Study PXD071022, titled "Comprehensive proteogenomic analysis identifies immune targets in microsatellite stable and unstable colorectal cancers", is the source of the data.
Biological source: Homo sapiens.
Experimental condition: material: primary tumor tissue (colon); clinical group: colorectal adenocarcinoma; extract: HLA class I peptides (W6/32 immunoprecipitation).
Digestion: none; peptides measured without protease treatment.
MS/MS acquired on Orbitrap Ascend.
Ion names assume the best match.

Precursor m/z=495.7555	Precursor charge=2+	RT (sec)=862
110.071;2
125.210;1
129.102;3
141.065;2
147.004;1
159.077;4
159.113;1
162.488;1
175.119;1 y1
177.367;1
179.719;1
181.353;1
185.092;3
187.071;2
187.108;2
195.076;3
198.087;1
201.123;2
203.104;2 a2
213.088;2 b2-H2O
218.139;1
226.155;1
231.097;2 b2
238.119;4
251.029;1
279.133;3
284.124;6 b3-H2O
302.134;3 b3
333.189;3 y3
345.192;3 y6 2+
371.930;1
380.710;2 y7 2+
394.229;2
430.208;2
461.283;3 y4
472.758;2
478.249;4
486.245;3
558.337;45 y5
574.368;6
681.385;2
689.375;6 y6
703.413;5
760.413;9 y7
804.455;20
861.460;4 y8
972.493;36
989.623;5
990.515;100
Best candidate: ETAMPKGTR, probability 99%
Modified residues: none; Chemical formula: C40H71N13O14S; Calculated mass: 989.4964 Da; Precursor mass error: +0.0 ppm; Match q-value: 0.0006; From protein: Limb region 1 protein homolog (LMBR1, Q8WVP7); Position in protein: 323-331; Taxon: Homo sapiens; Order taken from the database: G7-T8